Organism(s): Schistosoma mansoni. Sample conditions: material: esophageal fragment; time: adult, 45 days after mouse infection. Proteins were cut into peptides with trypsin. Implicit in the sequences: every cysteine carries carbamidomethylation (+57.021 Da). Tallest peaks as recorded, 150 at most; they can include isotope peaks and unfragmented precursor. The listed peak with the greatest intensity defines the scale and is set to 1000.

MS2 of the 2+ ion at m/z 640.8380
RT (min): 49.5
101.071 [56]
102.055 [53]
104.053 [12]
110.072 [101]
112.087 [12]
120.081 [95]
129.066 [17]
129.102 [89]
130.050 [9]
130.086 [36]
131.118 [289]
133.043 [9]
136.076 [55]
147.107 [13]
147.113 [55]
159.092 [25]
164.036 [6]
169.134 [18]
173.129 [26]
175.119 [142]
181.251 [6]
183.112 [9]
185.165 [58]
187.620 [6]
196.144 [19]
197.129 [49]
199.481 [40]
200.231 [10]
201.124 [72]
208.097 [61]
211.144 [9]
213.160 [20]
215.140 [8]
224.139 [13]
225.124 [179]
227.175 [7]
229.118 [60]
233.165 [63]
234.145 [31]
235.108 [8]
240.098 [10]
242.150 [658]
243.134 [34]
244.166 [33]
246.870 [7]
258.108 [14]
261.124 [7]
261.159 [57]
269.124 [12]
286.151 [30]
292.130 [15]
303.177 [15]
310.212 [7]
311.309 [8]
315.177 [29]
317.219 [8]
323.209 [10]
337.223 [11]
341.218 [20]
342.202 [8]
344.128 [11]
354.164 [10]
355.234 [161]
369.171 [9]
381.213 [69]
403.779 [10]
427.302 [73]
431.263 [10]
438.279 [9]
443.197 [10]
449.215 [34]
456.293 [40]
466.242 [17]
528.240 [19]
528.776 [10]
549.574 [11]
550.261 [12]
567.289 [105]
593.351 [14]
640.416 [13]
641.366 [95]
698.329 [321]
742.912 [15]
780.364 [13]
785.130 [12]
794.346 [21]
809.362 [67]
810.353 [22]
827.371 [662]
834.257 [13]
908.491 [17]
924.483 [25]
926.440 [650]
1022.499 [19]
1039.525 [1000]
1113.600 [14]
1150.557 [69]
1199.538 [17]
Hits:
1. LQLVEMTYQR | confident, 99%
Chemical formula: C56H93N15O17S
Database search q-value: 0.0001
Protein match: Coatomer subunit alpha (A0A5K4F234)
Observed mass: 1279.661 Da
Order not shown by the fragments: L1-Q2
Peak assignments:
101.07 immonium Q
102.06 immonium E
104.05 immonium M
112.09 immonium R-NH3
136.08 immonium Y
175.12 y1
185.17 int(LV-CO)
201.12 int(VE-CO)
213.16 int(LV)
224.14 b2-H2O
225.12 b2-NH3
229.12 int(VE)
242.15 b2
286.15 y2-NH3
292.13 int(YQ)
303.18 y2
337.22 b3-H2O
341.22 int(QLV)
342.20 int(LVE)
355.23 b3
449.22 y3-NH3
466.24 y3
550.26 y4-NH3
567.29 y4
698.33 y5
809.36 y6-H2O
810.35 y6-NH3
827.37 y6
926.44 y7
1022.50 y8-NH3
1039.53 y8
1150.56 y9-NH3